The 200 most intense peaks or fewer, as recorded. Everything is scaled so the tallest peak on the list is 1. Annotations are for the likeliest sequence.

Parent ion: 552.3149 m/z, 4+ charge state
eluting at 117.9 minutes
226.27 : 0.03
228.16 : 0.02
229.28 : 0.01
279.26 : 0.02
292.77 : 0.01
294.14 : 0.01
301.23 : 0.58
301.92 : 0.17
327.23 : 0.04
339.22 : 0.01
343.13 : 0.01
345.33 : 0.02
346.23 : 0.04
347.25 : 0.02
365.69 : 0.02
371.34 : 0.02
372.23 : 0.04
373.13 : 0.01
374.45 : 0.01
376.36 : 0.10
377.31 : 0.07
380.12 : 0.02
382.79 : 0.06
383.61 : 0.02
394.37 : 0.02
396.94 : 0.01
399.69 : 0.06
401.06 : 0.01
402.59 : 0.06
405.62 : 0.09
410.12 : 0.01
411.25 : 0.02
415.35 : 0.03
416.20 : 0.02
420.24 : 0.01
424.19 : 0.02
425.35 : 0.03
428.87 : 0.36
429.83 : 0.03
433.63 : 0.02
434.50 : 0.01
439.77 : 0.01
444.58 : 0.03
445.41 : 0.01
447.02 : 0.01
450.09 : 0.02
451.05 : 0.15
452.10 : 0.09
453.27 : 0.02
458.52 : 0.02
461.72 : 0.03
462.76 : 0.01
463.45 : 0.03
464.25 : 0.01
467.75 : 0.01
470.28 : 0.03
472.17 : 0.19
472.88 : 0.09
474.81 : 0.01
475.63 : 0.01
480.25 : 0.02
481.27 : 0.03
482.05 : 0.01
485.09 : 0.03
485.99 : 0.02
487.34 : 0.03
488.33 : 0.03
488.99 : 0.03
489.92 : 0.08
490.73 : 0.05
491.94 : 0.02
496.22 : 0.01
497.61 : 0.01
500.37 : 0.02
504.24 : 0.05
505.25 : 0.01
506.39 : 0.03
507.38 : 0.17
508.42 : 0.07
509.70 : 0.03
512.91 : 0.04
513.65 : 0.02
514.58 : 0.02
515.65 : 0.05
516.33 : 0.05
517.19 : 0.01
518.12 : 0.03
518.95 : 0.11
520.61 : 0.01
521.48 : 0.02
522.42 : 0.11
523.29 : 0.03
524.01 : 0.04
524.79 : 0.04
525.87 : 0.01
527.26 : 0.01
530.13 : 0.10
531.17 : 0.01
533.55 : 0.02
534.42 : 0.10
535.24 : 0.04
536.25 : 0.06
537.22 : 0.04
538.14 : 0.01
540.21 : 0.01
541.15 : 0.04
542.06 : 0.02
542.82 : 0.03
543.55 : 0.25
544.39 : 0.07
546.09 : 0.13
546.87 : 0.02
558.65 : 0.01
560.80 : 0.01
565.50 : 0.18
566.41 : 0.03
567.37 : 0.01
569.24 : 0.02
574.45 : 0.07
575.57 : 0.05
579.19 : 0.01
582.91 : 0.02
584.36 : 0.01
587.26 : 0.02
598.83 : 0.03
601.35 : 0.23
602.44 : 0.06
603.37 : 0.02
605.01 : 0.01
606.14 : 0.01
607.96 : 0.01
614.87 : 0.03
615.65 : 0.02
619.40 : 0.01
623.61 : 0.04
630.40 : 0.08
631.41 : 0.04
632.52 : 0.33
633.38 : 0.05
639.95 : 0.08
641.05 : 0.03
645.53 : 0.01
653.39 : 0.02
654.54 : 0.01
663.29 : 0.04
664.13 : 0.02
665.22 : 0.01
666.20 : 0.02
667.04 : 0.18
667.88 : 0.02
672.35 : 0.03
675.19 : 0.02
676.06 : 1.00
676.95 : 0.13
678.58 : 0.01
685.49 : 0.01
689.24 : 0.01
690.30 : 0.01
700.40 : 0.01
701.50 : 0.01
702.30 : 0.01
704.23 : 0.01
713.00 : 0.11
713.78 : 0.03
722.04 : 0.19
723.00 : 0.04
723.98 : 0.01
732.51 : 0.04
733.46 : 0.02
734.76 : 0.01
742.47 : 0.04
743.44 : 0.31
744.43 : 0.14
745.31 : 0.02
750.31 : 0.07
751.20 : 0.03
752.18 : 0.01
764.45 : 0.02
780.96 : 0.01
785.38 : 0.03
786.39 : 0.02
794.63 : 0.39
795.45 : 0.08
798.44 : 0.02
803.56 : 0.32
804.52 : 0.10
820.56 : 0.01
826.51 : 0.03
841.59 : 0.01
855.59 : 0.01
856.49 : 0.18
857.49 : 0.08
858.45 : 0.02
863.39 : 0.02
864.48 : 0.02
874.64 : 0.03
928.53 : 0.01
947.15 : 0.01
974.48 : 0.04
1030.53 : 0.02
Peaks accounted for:
| m/z | ion |
|---|---|
| 376.36 | y1 |
| 504.24 | y2 |
| 601.35 | y3 |
| 301.23 | y3²⁺ |
| 764.45 | y4 |
| 632.52 | y9²⁺ |
| 676.06 | y10²⁺ |
| 630.40 | b4 |
| 743.44 | b5 |
| 856.49 | b6 |
| 428.87 | b6²⁺ |
| 530.13 | b8²⁺ |
| 722.04 | b12²⁺ |
| 803.56 | b13²⁺ |
| 667.04 | y10-H2O²⁺ |
| 713.00 | b12-H2O²⁺ |
| 794.63 | b13-H2O²⁺ |
| 505.25 | y2+i |
| 602.44 | y3+i |
| 631.41 | b4+i |
| 744.43 | b5+i |
| 857.49 | b6+i |
Sequence: (+229.16)-ITADLLSN(+0.98)GIDVYPQK(+229.16)
Probability correct: 95%
Calculated monoisotopic mass: 2205.2298 Da | Error: +0.3 ppm | Share of listed intensity explained: 44% | Backbone bonds with an ion: 9 of 15 | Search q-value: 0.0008 | Protein: Septin-9 (SEPTIN9, Q9UHD8) | Protein's organism: Homo sapiens | Order taken from the database: I1-D4, G9-V12

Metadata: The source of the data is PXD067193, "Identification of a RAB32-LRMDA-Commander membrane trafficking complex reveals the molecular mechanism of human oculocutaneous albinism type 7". Organism of origin: Homo sapiens. The sample: material: GFP-trap pulldown from cultured cells; treatment: GFP-trap pull-down; method: TMT 10plex, high-pH fractionated, SPS-MS3, Proteome Discoverer result file. Proteins were proteolysed with trypsin. The spectra were recorded with CID fragmentation. Fragment tolerance: 0.5 m/z.